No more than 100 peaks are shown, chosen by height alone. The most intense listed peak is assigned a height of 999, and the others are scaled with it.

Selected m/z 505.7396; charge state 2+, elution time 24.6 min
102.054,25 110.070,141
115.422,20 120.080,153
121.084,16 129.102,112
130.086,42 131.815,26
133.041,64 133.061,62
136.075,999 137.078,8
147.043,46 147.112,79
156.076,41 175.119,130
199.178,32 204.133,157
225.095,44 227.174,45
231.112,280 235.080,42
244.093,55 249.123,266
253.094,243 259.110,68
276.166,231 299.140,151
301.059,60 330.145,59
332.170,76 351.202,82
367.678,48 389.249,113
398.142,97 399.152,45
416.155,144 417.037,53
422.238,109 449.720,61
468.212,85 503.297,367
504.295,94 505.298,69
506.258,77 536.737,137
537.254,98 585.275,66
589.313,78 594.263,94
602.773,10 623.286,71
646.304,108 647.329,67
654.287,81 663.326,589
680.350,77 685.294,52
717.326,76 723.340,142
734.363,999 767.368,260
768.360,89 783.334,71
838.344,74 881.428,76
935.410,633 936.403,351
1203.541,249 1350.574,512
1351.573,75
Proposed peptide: EFAC[+57.0215]NITR [0.99]
Elemental formula: C42H67N13O14S
Calculated mass: 1009.4651 Da
Mass error: -0.5 ppm
Explained intensity: 33%
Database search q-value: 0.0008
Residues whose order the peaks leave open: none
Identified fragments: {"175.119": "y1", "276.166": "y2", "389.249": "y3", "503.297": "y4", "663.326": "y5", "332.170": "y5++", "734.363": "y6", "367.678": "y6++", "881.428": "y7", "646.304": "y5-NH3", "717.326": "y6-NH3", "259.110": "b2-H2O", "330.145": "b3-H2O", "102.054": "a1", "249.123": "a2", "120.080": "imm. F", "133.041": "imm. C(cam)", "121.084": "imm. F M+1"}

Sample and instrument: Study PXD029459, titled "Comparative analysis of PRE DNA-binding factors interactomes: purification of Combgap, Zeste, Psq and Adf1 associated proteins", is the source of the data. Species of origin: Drosophila melanogaster. Sample conditions: strain: S2 cells; material: nuclear extract; extract: immunoprecipitation eluate. The peptides come from proteins digested with trypsin. Acquisition instrument: Orbitrap Fusion Lumos.